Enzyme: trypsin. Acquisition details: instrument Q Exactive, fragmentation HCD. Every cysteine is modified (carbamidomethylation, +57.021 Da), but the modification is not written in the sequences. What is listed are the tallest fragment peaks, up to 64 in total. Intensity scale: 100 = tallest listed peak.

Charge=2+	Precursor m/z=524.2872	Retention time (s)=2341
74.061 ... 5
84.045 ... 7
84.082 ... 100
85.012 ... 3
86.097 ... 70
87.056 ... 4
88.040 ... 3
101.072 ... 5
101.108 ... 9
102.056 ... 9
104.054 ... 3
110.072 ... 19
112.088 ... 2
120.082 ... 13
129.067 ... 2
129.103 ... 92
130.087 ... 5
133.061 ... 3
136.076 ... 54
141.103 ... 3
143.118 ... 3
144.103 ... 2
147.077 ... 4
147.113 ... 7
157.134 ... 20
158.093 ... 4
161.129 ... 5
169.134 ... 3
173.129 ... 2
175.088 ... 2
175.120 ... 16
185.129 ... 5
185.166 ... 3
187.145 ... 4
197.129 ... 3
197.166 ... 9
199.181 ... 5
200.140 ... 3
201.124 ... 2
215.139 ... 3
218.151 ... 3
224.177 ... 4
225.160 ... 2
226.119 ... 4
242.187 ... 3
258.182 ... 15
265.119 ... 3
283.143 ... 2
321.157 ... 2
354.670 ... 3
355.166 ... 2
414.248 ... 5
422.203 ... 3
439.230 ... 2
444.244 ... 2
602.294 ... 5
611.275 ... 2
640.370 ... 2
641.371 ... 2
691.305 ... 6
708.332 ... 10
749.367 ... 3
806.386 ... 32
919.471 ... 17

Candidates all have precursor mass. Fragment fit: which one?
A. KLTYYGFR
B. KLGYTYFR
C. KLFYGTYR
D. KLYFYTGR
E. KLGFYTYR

E, namely KLGFYTYR.

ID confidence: 99%
Ion assignments: 84.082 Imm-K-NH3, 86.097 Imm-L/I, 136.076 Imm-Y, 806.386 y6, 919.471 y7, 175.120 y1, 120.082 Imm-F, 101.108 a1, 602.294 y4, 74.061 Imm-T, 224.177 b2-H2O, 158.093 y1-NH3, 749.367 y5, 242.187 b2, 422.203 y3-NH3, 112.088 Imm-R-NH3, 225.160 b2-NH3, 321.157 y2-NH3, 439.230 y3